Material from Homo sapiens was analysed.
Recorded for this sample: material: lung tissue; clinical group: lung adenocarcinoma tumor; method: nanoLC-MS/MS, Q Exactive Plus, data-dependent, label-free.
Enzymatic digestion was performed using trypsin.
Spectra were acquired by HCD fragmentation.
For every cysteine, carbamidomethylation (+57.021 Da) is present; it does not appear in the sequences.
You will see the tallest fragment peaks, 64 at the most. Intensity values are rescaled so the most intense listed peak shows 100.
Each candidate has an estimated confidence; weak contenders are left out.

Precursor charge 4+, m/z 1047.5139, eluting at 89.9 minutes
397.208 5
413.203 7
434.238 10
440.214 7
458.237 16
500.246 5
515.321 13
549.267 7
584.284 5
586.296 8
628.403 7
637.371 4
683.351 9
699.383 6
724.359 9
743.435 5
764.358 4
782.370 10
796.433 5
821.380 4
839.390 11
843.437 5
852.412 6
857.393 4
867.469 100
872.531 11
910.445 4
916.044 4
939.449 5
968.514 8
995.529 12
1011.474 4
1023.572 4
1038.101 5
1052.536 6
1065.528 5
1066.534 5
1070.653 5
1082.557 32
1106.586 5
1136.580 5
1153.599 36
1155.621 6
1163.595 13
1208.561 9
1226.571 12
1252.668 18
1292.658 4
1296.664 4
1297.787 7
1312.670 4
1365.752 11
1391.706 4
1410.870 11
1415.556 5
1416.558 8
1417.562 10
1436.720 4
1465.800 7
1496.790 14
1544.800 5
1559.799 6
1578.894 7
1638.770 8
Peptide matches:
1) YTLSYTAGPQGSPLSDPDVQITGN[Deamidated]NIMLVASQPALQGPER - 25%
2) YTLSYTAGPQGSPLSDPDVQITGNN[Deamidated]IMLVASQPALQGPER - 20%
3) YTLSYTAGPQGSPLSDPDVQITGNNIMLVASQPALQGPER with an M+1 precursor - 20%
4) YTLSYTAGPQGSPLSDPDVQ[Deamidated]ITGNNIMLVASQPALQGPER - 20%
Protein match: Basement membrane-specific heparan sulfate proteoglycan core protein (HSPG2, P98160)
Location: 1417-1456
Neutral mass: 4186.026 Da
Fragment ions (first sequence): 413.20 -> internal PLSD | 434.24 -> y8++ | 440.21 -> internal PDVQ | 458.24 -> y4 | 586.30 -> y5 | 699.38 -> y6 | 782.37 -> b7-H2O | 796.43 -> y15-H2O++ | 839.39 -> b8-H2O | 867.47 -> y8 | 995.53 -> y9 | 1065.53 -> y10-NH3 | 1066.53 -> y10-NH3 iso1 | 1082.56 -> y10 | 1136.58 -> y11-NH3 | 1153.60 -> y11 | 1208.56 -> b12-H2O | 1226.57 -> b12 | 1252.67 -> y12 | 1365.75 -> y13 | 1436.72 -> b14 | 1496.79 -> y14 | 1638.77 -> b16